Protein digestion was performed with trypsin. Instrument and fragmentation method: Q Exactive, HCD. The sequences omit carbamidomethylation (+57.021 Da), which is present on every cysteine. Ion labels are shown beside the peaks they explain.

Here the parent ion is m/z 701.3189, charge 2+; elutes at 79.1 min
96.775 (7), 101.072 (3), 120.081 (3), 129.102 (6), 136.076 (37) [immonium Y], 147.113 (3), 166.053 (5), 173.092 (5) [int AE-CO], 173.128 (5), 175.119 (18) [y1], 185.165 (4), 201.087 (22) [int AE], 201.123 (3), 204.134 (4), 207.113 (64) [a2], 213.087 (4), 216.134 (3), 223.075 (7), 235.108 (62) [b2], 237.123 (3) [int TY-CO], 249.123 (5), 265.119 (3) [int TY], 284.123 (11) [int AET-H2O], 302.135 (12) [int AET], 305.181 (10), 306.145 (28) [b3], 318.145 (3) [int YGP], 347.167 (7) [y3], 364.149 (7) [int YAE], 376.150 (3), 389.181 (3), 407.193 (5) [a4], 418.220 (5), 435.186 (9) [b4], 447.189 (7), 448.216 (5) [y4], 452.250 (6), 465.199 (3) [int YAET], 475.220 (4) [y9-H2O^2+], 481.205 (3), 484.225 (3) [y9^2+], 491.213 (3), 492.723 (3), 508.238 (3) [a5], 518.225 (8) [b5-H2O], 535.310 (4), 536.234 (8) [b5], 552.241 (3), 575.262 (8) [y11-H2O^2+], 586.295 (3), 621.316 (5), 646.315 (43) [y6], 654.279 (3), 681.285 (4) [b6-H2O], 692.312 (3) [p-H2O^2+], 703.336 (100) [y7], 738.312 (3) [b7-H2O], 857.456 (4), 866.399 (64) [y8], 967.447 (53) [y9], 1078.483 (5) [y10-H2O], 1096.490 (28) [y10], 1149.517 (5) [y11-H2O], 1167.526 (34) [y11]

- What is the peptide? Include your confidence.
  AYAETYGPTTGDR 99%

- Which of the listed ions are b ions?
  b2, b3, b4 and b5.

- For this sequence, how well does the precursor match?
  By calculation the m/z is 701.3177, which means an error of +1.7 ppm.